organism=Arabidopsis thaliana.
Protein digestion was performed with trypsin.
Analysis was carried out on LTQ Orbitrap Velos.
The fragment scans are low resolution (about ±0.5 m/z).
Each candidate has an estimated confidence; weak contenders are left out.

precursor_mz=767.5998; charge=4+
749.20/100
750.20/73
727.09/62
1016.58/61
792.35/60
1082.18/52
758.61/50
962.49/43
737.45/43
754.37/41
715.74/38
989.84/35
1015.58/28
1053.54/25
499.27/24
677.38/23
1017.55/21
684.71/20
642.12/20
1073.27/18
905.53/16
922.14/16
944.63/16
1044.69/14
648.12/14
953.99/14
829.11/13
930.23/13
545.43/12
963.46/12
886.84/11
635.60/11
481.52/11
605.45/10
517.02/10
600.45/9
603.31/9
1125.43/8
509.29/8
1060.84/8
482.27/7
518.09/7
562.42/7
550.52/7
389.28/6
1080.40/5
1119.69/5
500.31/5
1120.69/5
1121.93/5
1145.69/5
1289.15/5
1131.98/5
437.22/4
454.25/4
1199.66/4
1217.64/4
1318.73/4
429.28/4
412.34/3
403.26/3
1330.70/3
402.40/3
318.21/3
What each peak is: 562.42: y5 | 677.38: y6 +D | 792.35: y7 +D | 905.53: y8 +L | 962.49: y9 +G | 1217.64: b11 | 1330.70: b12 +L | 1053.54: b19++ | 1082.18: b20++ +G | 922.14: b25+++ | 944.63: y9-H2O | 1199.66: b11-H2O | 829.11: b15-H2O++ | 930.23: b17-H2O++ | 1044.69: b19-H2O++ | 1073.27: b20-H2O++ | 545.43: b10++ or y5-NH3 | 989.84: b18++ or y18++ | 963.46: y9 13C
Top candidate: EFEAAHAGFEQLKTDDSTQGLDDEQSAK
Confidence: very likely, 90%
Chemical formula: C129H195N35O52 | Mass error: +0.3 ppm | Explained intensity: 33% | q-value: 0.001 | Observed mass: 3066.370 Da